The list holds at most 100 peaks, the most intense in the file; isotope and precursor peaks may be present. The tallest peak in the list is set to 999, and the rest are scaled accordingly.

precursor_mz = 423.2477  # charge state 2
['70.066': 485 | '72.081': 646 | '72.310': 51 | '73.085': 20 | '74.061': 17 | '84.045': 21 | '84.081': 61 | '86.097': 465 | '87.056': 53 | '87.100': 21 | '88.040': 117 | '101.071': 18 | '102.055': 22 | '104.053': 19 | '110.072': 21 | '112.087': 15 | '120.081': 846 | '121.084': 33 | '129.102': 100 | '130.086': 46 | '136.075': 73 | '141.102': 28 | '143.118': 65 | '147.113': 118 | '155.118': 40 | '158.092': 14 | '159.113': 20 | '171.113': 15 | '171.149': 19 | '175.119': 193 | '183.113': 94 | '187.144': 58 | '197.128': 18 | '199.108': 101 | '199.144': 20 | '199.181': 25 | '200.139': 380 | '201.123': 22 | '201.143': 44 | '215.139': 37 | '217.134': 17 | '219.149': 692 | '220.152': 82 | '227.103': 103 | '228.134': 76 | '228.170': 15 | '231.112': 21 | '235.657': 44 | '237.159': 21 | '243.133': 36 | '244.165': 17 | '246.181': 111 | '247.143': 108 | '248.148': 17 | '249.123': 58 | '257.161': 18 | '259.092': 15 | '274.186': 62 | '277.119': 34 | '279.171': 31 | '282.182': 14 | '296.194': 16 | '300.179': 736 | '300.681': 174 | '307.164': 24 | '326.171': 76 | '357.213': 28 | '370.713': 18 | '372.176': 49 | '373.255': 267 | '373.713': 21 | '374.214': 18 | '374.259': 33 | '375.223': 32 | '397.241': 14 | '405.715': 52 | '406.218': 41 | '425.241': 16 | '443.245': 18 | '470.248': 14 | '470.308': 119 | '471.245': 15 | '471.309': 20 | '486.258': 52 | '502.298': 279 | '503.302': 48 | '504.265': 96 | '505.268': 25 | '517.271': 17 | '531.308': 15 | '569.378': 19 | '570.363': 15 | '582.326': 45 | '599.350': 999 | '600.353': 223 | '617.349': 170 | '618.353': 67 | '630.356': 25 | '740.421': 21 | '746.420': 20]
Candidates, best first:
- VFPEVVR - very strong
PTMs: none | Formula: C40H64N10O10 | Precursor error: +0.2 ppm | Backbone bonds with an ion: 6 of 6 | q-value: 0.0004 | Observed mass: 844.481 Da
Assignments: 70.07 (Imm-P), 72.08 (Imm-V), 73.09 (Imm-V 13C), 84.05 (Imm-E-H2O), 102.06 (Imm-E), 112.09 (Imm-R-NH3), 120.08 (Imm-F), 121.08 (Imm-F 13C), 158.09 (y1-NH3), 171.15 (internal VV-CO), 175.12 (y1), 199.11 (internal PE-CO), 199.14 (internal VV), 219.15 (a2), 220.15 (a2 13C), 227.10 (internal PE), 247.14 (b2), 248.15 (b2 13C), 257.16 (y2-NH3), 274.19 (y2), 300.18 (y5^2), 300.68 (y5^2 13C), 326.17 (internal PEV), 373.26 (y3), 373.71 (y6^2), 374.21 (y6^2 13C), 374.26 (y3 13C), 425.24 (internal PEVV), 502.30 (y4), 503.30 (y4 13C), 582.33 (y5-NH3), 599.35 (y5), 600.35 (y5 13C), 746.42 (y6)

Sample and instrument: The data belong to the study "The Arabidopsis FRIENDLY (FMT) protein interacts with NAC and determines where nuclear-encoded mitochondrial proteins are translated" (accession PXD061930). Biological source: Arabidopsis thaliana. Conditions of this sample: material: seedlings; time: 8 days growth, 6 h biotin labelling; medium: liquid medium; extract: streptavidin-purified biotinylated proteins, on-bead trypsin digest. Proteolytic enzyme: trypsin. Mass spectrometer: Q Exactive Plus.